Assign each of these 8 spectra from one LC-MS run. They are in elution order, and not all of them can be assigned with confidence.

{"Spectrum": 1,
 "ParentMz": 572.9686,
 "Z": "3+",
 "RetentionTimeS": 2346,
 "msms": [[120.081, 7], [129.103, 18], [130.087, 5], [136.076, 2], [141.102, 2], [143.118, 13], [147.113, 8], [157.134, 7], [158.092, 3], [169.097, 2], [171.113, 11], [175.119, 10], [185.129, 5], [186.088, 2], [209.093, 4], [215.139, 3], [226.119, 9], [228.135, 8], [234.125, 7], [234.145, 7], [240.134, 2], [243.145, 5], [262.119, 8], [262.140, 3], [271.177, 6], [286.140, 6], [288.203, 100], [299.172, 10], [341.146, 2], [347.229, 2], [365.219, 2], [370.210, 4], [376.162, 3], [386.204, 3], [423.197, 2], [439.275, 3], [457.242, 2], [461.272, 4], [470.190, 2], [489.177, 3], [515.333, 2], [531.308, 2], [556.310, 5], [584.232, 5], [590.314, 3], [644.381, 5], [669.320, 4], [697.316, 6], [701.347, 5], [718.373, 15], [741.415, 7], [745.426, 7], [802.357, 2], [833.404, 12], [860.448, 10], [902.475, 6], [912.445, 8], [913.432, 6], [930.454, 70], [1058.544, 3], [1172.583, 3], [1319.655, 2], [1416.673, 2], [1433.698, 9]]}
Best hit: VAINFNKPN(+0.98)QENLSK
Assignment confidence: very high, 99%
Monoisotopic mass: 1715.8842 Da
Mass error: -0.2 ppm
Bonds covered: 13 of 14
Measured neutral mass: 1715.884 Da
Order not shown by the fragments: V1-A2
Annotated peaks: 120.081 Imm-F, 129.103 y(1)-H2O, 130.087 y(1)-NH3, 143.118 a(2), 147.113 y(1), 171.113 b(2), 234.145 y(2), 299.172 internal AIN, 341.146 internal PN(+0.98)Q, 347.229 y(3), 376.162 internal NFN, 461.272 y(4), 470.190 internal PN(+0.98)QE, 584.232 internal PN(+0.98)QEN, 590.314 y(5), 697.316 internal PN(+0.98)QENL, 701.347 y(6)-NH3, 718.373 y(6), 833.404 y(7), 912.445 y(8)-H2O, 913.432 y(8)-NH3, 930.454 y(8), 1058.544 y(9), 1172.583 y(10), 1319.655 y(11), 1416.673 y(12)-NH3, 1433.698 y(12)

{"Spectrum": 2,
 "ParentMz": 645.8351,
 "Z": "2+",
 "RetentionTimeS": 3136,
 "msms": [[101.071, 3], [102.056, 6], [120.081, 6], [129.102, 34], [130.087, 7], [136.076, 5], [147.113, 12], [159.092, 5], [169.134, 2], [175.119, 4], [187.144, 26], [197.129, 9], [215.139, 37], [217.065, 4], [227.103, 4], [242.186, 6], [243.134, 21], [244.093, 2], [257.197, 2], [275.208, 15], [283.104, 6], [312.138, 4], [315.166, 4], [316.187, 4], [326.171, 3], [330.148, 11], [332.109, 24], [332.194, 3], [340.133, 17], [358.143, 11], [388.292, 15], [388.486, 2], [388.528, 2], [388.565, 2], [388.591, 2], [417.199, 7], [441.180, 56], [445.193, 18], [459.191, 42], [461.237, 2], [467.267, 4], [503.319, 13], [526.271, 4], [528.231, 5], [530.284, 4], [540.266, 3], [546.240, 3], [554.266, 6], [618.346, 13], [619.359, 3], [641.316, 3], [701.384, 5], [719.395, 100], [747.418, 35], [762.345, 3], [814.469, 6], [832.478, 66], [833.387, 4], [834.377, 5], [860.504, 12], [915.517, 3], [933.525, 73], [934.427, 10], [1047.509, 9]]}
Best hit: C(+39.99)TITLTDDLKK
Assignment confidence: moderate, 70%
Other candidates: another sequence or form - very low, 30%
Measured neutral mass: 1289.656 Da
Annotated peaks: 129.102 y(1)-H2O, 130.087 y(1)-NH3, 147.113 y(1), 187.144 internal TI-CO, 197.129 internal TI-H2O, 215.139 internal TI, 217.065 a(2), 242.186 internal LK, 257.197 y(2)-H2O, 275.208 y(2), 316.187 internal TIT, 330.148 a(3), 332.109 internal TDD, 340.133 b(3)-H2O, 358.143 b(3), 388.292 y(3), 441.180 b(4)-H2O, 445.193 internal LTDD, 459.191 b(4), 467.267 y(8)²⁺, 503.319 y(4), 554.266 b(5)-H2O, 618.346 y(5), 701.384 y(6)-H2O, 719.395 y(6), 814.469 y(7)-H2O, 832.478 y(7), 915.517 y(8)-H2O, 933.525 y(8)

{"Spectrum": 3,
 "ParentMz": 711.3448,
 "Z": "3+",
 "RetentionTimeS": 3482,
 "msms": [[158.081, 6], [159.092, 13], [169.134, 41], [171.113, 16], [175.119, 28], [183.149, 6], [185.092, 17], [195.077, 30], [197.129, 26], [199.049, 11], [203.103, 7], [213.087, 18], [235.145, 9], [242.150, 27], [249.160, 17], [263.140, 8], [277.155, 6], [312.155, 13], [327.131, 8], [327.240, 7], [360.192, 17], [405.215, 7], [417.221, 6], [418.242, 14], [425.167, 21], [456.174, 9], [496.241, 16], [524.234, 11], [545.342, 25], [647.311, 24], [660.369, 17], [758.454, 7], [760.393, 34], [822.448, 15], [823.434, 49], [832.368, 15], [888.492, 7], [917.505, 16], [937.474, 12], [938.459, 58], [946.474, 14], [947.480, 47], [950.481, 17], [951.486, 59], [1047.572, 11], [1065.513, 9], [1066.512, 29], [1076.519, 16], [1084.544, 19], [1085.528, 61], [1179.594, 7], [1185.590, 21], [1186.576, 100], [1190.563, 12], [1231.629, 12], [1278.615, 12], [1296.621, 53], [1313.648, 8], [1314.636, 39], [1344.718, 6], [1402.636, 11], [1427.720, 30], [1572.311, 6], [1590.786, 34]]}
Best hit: ETDPVYLQTFDYN(+0.98)ELKR
Assignment confidence: very high, 99%
Monoisotopic mass: 2131.0110 Da
Mass error: +0.8 ppm
Bonds covered: 10 of 16
Measured neutral mass: 2131.013 Da
Order not shown by the fragments: E1-V5, E14-K16
Annotated peaks: 169.134 internal PV-CO, 175.119 y(1), 197.129 internal PV, 203.103 a(2), 213.087 b(2)-H2O, 235.145 internal VY-CO, 242.150 internal LQ, 249.160 internal YL-CO, 263.140 internal VY, 277.155 internal YL, 312.155 internal DPV, 360.192 internal PVY, 405.215 internal YLQ, 425.167 b(4)-H2O, 524.234 b(5)-H2O, 545.342 y(4), 660.369 y(5), 823.434 y(6), 938.459 y(7), 1066.512 p²⁺, 1085.528 y(8), 1186.576 y(9), 1296.621 y(10)-H2O, 1314.636 y(10), 1427.720 y(11), 1590.786 y(12)

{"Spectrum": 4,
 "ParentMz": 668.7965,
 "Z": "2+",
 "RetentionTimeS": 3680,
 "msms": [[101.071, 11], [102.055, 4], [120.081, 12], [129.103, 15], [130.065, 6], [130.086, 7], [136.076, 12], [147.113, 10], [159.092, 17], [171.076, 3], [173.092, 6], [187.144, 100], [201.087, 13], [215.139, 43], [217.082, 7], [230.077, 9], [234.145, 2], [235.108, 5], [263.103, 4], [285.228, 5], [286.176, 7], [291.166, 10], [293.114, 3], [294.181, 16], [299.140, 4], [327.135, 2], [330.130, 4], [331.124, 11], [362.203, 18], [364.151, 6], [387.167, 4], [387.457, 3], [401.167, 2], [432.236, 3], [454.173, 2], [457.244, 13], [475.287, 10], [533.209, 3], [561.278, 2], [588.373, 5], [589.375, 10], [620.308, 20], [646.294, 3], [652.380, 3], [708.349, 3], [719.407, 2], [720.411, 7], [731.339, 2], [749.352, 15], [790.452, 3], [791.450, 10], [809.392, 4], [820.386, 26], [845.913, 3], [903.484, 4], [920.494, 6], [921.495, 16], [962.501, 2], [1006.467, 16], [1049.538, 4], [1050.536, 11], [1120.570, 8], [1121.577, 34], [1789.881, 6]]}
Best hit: TN(+0.98)NWAEYYFK
Assignment confidence: very high, 98%
Monoisotopic mass: 1335.5772 Da
Mass error: +1.0 ppm
Bonds covered: 8 of 9
Measured neutral mass: 1335.578 Da
Order not shown by the fragments: T1-N2
Annotated peaks: 102.055 Imm-E, 120.081 Imm-F, 129.103 y(1)-H2O, 130.086 y(1)-NH3, 136.076 Imm-Y, 147.113 y(1), 159.092 Imm-W, 217.082 b(2), 294.181 y(2), 331.124 b(3), 364.151 internal AEY, 387.167 internal WAE, 457.244 y(3), 620.308 y(4), 731.339 y(5)-H2O, 749.352 y(5), 820.386 y(6), 1006.467 y(7)

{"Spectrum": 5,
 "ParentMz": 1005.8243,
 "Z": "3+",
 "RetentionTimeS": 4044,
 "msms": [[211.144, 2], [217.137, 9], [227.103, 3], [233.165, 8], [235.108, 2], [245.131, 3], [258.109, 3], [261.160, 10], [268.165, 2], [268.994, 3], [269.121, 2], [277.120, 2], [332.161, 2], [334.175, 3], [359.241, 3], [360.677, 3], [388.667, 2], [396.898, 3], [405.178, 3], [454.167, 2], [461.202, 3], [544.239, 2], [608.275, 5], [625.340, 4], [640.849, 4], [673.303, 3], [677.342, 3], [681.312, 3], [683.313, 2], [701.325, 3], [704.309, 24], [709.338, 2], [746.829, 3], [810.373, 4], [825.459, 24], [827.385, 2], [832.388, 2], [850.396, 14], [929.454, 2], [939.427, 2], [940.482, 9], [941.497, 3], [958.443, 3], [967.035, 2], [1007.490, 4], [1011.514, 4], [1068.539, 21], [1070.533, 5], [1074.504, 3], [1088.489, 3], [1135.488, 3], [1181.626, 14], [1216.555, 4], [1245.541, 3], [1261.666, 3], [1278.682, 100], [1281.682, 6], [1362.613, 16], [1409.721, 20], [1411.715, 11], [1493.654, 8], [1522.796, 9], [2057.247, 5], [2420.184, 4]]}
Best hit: HSDNKIDFQEFMIMPLGADSIHEAIR selected as M+1
Assignment confidence: very high, 98%
Monoisotopic mass: 3013.4426 Da
Bonds covered: 13 of 25
Measured neutral mass: 3014.451 Da (M+1 peak)
Order not shown by the fragments: H1-N4, K5-D7, F8-F11, S20-I21, H22-E23, A24-R26
Annotated peaks: 211.144 internal PL, 217.137 internal MI-CO, 245.131 internal MI, 258.109 internal QE, 268.165 internal PLG, 277.120 internal EF, 359.241 y(3), 405.178 internal FQE, 454.167 b(4), 625.340 y(5), 677.342 b(6)-H2O, 681.312 b(11)²⁺, 746.829 b(12)²⁺, 810.373 b(7), 825.459 y(7), 939.427 b(8)-H2O, 940.482 y(8), 1011.514 y(9), 1068.539 y(10), 1181.626 y(11), 1261.666 y(12)-NH3, 1278.682 y(12), 1409.721 y(13), 1522.796 y(14)

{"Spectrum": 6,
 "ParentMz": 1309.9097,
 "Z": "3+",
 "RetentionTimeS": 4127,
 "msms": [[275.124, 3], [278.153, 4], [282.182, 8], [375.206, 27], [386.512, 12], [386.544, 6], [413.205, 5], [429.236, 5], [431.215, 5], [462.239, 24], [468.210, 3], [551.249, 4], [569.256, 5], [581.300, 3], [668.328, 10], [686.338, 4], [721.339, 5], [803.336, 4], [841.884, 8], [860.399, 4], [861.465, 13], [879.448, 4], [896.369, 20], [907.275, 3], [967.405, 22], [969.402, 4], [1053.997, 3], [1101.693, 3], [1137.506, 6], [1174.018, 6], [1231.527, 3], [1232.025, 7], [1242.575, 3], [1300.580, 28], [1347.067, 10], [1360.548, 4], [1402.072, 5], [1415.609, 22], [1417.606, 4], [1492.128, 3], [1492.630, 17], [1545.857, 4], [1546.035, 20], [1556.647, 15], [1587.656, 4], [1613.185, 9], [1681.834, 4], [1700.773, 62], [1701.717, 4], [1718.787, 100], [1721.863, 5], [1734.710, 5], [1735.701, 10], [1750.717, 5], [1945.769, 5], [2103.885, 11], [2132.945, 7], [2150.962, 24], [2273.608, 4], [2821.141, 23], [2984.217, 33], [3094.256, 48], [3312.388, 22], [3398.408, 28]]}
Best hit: VSIQ(+0.98)TSSIQYENDDLMRPEFGDDYGIAC(+57.02)C(+57.02)VSPMK selected as M+1
Assignment confidence: low, 45%
Other candidates: VSIQTSSIQYEN(+0.98)DDLMRPEFGDDYGIAC(+57.02)C(+57.02)VSPMK selected as M+1 - very low, 15%; another sequence or form - low, 40%
Measured neutral mass: 3926.707 Da (M+1 peak)
Annotated peaks, taking the likeliest candidate: 278.153 y(2), 282.182 b(3)-H2O, 375.206 y(3), 429.236 b(4), 462.239 y(4), 686.338 b(7)-H2O, 721.339 y(6), 1701.717 y(15)-H2O

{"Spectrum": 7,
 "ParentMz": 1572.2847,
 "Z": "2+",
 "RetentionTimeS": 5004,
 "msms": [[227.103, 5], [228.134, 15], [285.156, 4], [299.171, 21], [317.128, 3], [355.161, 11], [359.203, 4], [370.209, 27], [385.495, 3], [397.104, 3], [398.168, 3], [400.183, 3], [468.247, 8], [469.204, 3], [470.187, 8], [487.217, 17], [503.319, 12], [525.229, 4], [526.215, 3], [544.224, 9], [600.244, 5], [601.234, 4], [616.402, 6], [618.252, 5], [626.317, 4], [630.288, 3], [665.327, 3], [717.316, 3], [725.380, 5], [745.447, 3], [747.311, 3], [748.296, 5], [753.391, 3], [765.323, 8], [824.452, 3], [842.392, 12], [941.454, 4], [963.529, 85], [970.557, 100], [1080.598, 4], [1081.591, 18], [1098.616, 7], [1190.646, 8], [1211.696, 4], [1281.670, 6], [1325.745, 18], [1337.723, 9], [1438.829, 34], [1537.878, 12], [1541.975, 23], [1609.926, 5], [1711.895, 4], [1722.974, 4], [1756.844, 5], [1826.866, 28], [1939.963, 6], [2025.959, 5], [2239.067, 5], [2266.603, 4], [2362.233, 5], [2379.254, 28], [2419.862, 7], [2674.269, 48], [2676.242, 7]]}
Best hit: NIAAVPSSFQTSIAC(+57.02)EEFNIPIFSLSSGR selected as M+1
Assignment confidence: high, 90%
Monoisotopic mass: 3141.5441 Da
Bonds covered: 10 of 28
Measured neutral mass: 3142.555 Da (M+1 peak)
Order not shown by the fragments: N1-I2, P6-S12, A14-E17, N19-I20, P21-I22, F23-R29
Annotated peaks: 228.134 b(2), 299.171 b(3), 370.209 b(4), 753.391 y(7), 963.529 y(9), 1190.646 y(11), 1337.723 y(12), 1826.866 y(16), 1939.963 y(17), 2239.067 y(20)-NH3, 2674.269 y(24)

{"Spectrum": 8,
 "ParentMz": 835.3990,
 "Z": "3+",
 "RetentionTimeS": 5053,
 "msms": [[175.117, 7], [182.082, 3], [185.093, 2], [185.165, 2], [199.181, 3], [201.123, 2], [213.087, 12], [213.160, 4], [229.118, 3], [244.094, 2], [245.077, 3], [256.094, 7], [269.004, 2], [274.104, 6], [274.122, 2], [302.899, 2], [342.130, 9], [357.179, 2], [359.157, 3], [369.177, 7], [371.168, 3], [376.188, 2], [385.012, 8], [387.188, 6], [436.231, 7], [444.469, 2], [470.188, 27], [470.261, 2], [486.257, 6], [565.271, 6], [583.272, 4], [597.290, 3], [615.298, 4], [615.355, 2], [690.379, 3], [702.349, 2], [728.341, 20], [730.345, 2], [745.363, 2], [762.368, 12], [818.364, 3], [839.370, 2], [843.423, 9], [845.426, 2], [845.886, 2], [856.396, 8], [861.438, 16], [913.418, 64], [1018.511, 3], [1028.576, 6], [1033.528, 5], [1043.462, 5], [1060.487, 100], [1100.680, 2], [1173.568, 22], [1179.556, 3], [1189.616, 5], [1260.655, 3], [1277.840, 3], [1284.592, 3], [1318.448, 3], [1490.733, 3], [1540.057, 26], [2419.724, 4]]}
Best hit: N(+0.98)GTLVEFVPDEQIFGQYEFNR selected as M+1
Assignment confidence: high, 90%
Monoisotopic mass: 2502.1703 Da
Bonds covered: 14 of 20
Measured neutral mass: 2503.175 Da (M+1 peak)
Order not shown by the fragments: N1-T3, P9-Q12, F19-N20
Annotated peaks: 175.117 y(1), 185.093 internal PD-CO, 185.165 internal LV-CO, 201.123 internal VE-CO, 213.087 internal PD, 213.160 internal LV, 229.118 internal VE, 245.077 internal DE, 256.094 b(3)-H2O, 274.104 b(3), 342.130 internal PDE, 369.177 b(4)-H2O, 376.188 internal VEF, 387.188 b(4), 436.231 y(3), 470.188 internal PDEQ, 486.257 b(5), 565.271 y(4), 583.272 internal PDEQI, 597.290 b(6)-H2O, 615.298 b(6), 728.341 y(5), 730.345 internal PDEQIF, 762.368 b(7), 839.370 y(6)-NH3, 843.423 b(8)-H2O, 856.396 y(6), 861.438 b(8), 913.418 y(7), 1043.462 y(8)-NH3, 1060.487 y(8), 1173.568 y(9), 1284.592 y(10)-NH3

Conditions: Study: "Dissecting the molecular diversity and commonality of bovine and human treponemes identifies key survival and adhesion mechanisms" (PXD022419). Sample conditions: organism: Treponema phagedenis; material: cell pellet. Digestion protease: trypsin. Tandem mass spectra were obtained on Q Exactive.